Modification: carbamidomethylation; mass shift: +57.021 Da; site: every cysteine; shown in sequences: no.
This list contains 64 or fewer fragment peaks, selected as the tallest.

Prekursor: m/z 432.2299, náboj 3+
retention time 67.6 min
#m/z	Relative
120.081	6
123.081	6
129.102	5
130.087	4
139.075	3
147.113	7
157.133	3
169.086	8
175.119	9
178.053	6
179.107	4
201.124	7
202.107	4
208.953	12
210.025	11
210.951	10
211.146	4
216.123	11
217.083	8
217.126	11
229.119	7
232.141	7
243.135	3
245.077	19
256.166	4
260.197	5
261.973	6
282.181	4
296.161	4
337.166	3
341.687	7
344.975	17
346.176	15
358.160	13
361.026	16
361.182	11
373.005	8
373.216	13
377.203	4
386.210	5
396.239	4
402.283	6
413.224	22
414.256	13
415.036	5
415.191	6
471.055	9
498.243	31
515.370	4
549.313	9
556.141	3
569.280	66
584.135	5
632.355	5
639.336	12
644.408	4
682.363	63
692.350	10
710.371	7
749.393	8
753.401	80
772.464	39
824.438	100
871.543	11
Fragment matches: y1 at 175.119, y2 at 232.141, y3 at 361.182, y4 at 498.243, y5 at 569.280, y6 at 682.363, y6++ at 341.687, y7 at 753.401, y7++ at 377.203, y8 at 824.438, b2 at 229.119, b3 at 358.160, a2 at 201.124, int DE-CO at 217.083, int EL at 243.135, int DE at 245.077, int LAA at 256.166
Suggested sequence: IDELAALAHEGR (prob. 99%)
Modifications: none | Theoretical neutral mass: 1293.6677 Da | Precursor mass error: +0.1 ppm | Intensity explained: 53% | Bonds covered: 10 of 11 | Source protein: Mitochondrial proton/calcium exchanger protein (CHLRE_15g639150v5, A0A2K3CWS2) | Order not shown by the fragments: I1-D2
Looks chimeric with: GSPLAVGAEIVRK, charge 3, m/z 432.93; its peaks: y1 at 147.113, y3 at 402.283, y4 at 515.370, y5 at 644.408, y7 at 772.464, y8 at 871.543

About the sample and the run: The sample derives from Chlamydomonas reinhardtii. The sample: material: isolated lipid droplets; treatment: nitrogen starvation; genotype: abhd1-1 knockout. The proteins underwent trypsin digestion. The instrument in this experiment was Q Exactive HF.